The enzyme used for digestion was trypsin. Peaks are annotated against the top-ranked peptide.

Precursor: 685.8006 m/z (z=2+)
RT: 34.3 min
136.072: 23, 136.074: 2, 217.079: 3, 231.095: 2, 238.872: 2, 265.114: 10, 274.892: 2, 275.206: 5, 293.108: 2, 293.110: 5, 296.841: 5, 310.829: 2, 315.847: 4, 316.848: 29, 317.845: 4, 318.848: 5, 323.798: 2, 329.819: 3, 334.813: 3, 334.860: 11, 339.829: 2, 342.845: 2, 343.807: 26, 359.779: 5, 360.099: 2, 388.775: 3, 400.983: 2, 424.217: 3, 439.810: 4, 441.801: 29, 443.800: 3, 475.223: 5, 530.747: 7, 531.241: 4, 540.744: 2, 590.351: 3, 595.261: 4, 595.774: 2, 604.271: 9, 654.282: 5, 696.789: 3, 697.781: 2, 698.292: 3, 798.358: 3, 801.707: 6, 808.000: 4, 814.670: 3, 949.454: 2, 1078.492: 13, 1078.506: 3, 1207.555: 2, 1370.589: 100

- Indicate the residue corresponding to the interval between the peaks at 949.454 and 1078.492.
  The two peaks differ by 129.038; this matches glutamate (E), residue mass 129.043.

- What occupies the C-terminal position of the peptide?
  Lysine, i.e. K.

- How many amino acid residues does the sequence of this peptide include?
  A total of 11 residues.

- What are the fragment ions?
  m/z 136.07: Imm-Y
m/z 265.11: a2
m/z 275.21: y2
m/z 293.11: b2
m/z 475.22: y8(2+)
m/z 530.75: y9-H2O(2+)
m/z 531.24: y9-NH3(2+)
m/z 590.35: y5
m/z 595.26: y10-H2O(2+)
m/z 604.27: y10(2+)
m/z 949.45: y8
m/z 1078.49: y9
m/z 1207.56: y10
m/z 1370.59: precursor

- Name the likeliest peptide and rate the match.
  YEEDDEDTVKK
Estimated confidence: 0.99
Not ruled out: nothing close

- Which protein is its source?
  NAD-dependent aldehyde dehydrogenase (CSP5_0374, A0A1N5SVW1), residues 17 to 27; it is shared, with other genes numbering 1.

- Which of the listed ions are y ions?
  y2, y5, y8, y9 and y10.

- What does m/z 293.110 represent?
  At m/z 293.110: b2, corresponding to the first 2 residues (YE), charge 1+.